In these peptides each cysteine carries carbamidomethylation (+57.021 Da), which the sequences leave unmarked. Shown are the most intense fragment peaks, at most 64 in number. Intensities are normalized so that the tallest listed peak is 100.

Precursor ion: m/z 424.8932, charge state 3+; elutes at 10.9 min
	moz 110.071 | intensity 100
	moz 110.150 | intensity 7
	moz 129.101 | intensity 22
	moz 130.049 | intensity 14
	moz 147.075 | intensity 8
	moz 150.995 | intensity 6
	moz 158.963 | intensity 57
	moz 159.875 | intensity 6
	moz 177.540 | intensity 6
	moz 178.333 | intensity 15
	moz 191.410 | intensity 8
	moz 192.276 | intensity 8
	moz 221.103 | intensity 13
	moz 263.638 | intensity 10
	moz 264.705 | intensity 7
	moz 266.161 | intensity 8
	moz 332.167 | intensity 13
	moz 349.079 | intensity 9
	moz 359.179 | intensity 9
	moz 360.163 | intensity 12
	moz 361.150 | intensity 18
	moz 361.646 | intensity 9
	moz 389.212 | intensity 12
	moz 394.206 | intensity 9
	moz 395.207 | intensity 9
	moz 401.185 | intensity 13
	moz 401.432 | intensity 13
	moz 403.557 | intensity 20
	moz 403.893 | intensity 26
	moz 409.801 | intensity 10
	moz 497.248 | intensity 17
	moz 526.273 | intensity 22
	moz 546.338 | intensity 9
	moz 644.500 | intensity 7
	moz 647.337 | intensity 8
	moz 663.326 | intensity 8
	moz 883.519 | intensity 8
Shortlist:
- HM[Oxidation]IVIHHKGGQ: 0.85
- H[Oxidation]MIVIHHKGGQ: 0.10
Mods: oxidation on M2
Chemical formula: C55H89N19O14S
Error: +1.6 ppm
Cleavages seen: 5 of 10
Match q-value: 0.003
Source protein: Semenogelin-2 (SEMG2, Q02383)
Protein positions: 124-134
Neutral mass: 1271.658 Da
Peak assignments for the leading candidate: imm(H) = 110.071 | y1-NH3 = 130.049 | y1 = 147.075 | b2-CH4SO = 221.103 | y5^2 = 263.638 | y6^2 = 332.167 | y4 = 389.212 | precursor-CH4SO^3 = 403.557 | precursor-CH4SO^3 13C = 403.893 | b4 = 497.248 | y5 = 526.273 | b5-CH4SO = 546.338 | y6 = 663.326

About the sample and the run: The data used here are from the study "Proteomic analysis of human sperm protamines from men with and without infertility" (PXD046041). The sample under study is from Homo sapiens. Hypotonic sperm lysis, reduction/alkylation, HCl acid extraction and TCA precipitation of protamines; SDS-PAGE protamine 1/2 bands digested with trypsin, chymotrypsin or elastase; nanoLC C18 30 min gradient, Orbitrap Fusion Lumos data-dependent MS/MS. Protease: chymotrypsin. Spectra from Orbitrap Fusion Lumos.